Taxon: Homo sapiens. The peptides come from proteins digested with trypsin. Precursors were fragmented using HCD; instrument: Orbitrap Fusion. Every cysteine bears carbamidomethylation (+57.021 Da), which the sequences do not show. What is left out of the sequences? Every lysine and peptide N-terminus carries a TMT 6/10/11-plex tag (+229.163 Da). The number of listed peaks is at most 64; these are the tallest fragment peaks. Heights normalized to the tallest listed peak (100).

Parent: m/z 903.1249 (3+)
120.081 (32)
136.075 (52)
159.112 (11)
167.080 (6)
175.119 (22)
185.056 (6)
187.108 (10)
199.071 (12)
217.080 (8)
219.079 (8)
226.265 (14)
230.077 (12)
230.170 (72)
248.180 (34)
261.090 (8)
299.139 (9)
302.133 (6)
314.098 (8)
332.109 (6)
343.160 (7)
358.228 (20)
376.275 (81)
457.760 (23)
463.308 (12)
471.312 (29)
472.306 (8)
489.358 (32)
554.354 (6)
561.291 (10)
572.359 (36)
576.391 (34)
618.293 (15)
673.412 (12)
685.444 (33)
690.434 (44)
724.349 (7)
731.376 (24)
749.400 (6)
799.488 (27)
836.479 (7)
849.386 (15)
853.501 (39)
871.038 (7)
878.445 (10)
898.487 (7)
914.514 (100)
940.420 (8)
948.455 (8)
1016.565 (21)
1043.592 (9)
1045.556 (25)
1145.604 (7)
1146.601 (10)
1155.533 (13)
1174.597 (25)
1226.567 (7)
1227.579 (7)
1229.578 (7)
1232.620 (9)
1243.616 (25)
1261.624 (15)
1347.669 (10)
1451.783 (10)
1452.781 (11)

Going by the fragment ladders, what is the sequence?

The precursor's neutral mass is 2706.353 Da, given m/z 903.1249 and charge 3+.

The y series goes from the C-terminus, and its starting value is water plus a proton (19.018):
y1 376.275: +357.257 = K(+229.16)
y2 489.358: +113.083 = L/I
y3 576.391: +87.033 = S
y4 690.434: +114.043 = N
y5 853.501: +163.067 = Y
y6 1016.565: +163.064 = Y
y7 1145.604: +129.039 = E
y9 1347.669: +202.065 = possibly A + M, or D + S (order not shown)
Whole peptide (MH+) minus the last y ion: 1359.69 = a stretch that the mass alone does not identify

Beginning at a proton (1.007), read the b ions from the N-terminus:
b1 358.228: +357.221 = Q with the terminal +229.16
b2 471.312: +113.084 = L/I
b3 572.359: +101.047 = T
b4 685.444: +113.085 = L/I
b5 799.488: +114.044 = N
b6 914.514: +115.026 = D
b7 1045.556: +131.042 = M
b8 1174.597: +129.041 = E
b9 1261.624: +87.027 = S

Joining the ladders at b 1261.624 and y 1347.669: 99.07 = V

That gives QLTLNDMESV[202.065]EYYNSLK; these steps do not settle the rest. L is written for L/I.

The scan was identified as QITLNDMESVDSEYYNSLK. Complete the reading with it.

202.065 = DS (calculated 202.059)
Peptide mass: 2706.346 Da (calculated).

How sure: 99%
Peaks accounted for: 136.075 is imm. Y, 159.112 is int SV-CO, 187.108 is int SV, 199.071 is int ES-H2O, 217.080 is int ES, 230.077 is int ND, 230.170 is intact tag, 261.090 is int ME, 302.133 is int SVD, 314.098 is int DSE-H2O, 332.109 is int DSE, 343.160 is int LND, 358.228 is b1, 376.275 is y1, 471.312 is b2, 489.358 is y2, 554.354 is b3-H2O, 572.359 is b3, 576.391 is y3, 673.412 is y4-NH3, 685.444 is b4, 690.434 is y4, 799.488 is b5, 853.501 is y5, 914.514 is b6, 1016.565 is y6, 1045.556 is b7, 1145.604 is y7, 1146.601 is a8, 1174.597 is b8, 1243.616 is b9-H2O, 1261.624 is b9, 1347.669 is y9